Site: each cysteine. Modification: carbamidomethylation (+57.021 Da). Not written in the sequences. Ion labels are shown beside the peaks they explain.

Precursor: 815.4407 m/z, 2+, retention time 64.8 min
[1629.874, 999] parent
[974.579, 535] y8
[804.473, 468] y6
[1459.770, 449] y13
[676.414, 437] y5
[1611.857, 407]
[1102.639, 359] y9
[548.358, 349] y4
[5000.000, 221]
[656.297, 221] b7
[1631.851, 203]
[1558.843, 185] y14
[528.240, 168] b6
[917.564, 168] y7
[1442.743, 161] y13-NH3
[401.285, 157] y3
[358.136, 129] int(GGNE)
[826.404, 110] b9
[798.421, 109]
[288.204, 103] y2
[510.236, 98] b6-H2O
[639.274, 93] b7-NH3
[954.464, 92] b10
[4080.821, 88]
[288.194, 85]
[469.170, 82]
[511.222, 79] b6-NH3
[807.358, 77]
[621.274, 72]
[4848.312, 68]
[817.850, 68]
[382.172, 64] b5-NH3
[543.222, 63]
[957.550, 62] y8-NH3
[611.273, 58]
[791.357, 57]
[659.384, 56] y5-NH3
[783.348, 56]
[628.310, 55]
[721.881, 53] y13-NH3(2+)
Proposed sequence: AVGGNEQGLQQFLLR (confidence 0.99)
Calculated monoisotopic mass: 1628.8635 Da | Matched intensity: 76% | Bond coverage: 10 of 14 | Stretches of unproven order: G3-E6, L14-R15

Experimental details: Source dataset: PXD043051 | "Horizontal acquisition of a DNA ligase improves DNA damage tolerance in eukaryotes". The sample was sourced from Adineta vaga. Soluble protein extraction by Dounce lysis, dialysis, FASP tryptic digestion, nanoUHPLC (C18 25 cm) on timsTOF Pro (Bruker) nanoLC-MS/MS. Conditions of this sample: material: whole animal soluble protein extract. Cleaved with trypsin. Instrument of acquisition: timsTOF Pro.